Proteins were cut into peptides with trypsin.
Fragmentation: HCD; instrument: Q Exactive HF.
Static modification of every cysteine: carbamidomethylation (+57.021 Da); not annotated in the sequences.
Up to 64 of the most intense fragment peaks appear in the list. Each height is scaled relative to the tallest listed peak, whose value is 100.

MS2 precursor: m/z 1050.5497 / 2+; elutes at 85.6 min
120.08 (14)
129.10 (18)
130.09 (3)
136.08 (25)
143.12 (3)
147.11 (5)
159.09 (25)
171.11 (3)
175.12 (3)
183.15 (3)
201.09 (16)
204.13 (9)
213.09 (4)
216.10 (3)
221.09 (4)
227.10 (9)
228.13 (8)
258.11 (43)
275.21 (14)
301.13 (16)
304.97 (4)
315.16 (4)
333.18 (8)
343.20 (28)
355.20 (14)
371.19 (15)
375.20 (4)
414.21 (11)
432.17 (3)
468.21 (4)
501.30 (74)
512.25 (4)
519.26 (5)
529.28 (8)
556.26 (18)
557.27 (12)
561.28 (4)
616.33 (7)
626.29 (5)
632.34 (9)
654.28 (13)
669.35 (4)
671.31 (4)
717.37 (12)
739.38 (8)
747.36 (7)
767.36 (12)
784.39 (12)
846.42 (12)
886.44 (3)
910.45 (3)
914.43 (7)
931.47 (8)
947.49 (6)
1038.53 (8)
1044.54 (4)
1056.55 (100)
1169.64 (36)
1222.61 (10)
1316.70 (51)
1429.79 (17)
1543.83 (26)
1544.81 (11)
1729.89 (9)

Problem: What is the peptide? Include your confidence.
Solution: AEGLWNLFLPLETDPEKK
Reliability: 0.99
Lower-ranked matches: none close

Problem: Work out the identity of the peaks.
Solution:
m/z 147.11: y1
m/z 275.21: y2
m/z 501.30: y4
m/z 616.33: y5
m/z 717.37: y6
m/z 846.42: y7
m/z 1056.55: y9
m/z 1169.64: y10
m/z 1316.70: y11
m/z 1429.79: y12
m/z 1543.83: y13
m/z 1729.89: y14
m/z 201.09: b2
m/z 258.11: b3
m/z 371.19: b4
m/z 557.27: b5
m/z 671.31: b6
m/z 784.39: b7
m/z 931.47: b8
m/z 1044.54: b9
m/z 129.10: y1-H2O
m/z 130.09: y1-NH3
m/z 1038.53: y9-H2O
m/z 654.28: b6-NH3
m/z 767.36: b7-NH3
m/z 914.43: b8-NH3
m/z 343.20: a4
m/z 529.28: a5
m/z 143.12: internal GL-CO
m/z 171.11: internal GL
m/z 213.09: internal DP
m/z 227.10: internal PE
m/z 228.13: internal NL
m/z 301.13: internal WN
m/z 355.20: internal PEK
m/z 375.20: internal NLF
m/z 414.21: internal LWN
m/z 556.26: internal PLETD
m/z 561.28: internal WNLF
m/z 120.08: immonium F
m/z 159.09: immonium W
Further peaks fit a co-eluting peptide: YGINTTDIFQTVDLWEGK, 2+, precursor 1050.51. Ions: y2 204.13, b2 221.09, y3 333.18, y4 519.26, y5 632.34, y6 747.36, y10 1222.61